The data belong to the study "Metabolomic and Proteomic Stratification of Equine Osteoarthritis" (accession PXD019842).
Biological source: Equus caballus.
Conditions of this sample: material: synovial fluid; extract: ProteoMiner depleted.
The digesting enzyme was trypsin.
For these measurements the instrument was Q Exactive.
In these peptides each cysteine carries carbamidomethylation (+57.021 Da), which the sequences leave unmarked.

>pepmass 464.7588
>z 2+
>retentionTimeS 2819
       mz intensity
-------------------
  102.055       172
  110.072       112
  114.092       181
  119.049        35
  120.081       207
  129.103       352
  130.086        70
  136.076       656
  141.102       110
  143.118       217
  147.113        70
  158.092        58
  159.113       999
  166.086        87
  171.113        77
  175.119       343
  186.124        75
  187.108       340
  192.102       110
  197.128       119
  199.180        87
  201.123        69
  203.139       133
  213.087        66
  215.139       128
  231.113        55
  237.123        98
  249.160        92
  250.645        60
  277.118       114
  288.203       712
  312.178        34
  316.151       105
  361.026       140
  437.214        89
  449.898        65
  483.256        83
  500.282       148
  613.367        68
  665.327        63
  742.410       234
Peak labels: {"a2": 159.113, "y2": 288.203, "y1": 175.119, "b2": 187.108, "y6": 742.410, "imm. E": 102.055, "y4": 500.282, "b3": 316.151, "y4-NH3": 483.256, "y5": 613.367, "internal PD": 213.087, "y4++": 250.645, "y1-NH3": 158.092}
Best candidate: SVEIPDLR
How sure: high, 99%
Next best: none in contention
PTMs: none
Theoretical neutral mass: 927.5025 Da
Cleavages seen: 5 of 7
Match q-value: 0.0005
Protein match: Tenascin (TNC, A0A3Q2HD92)
Order taken from the database: S1-V2, P5-D6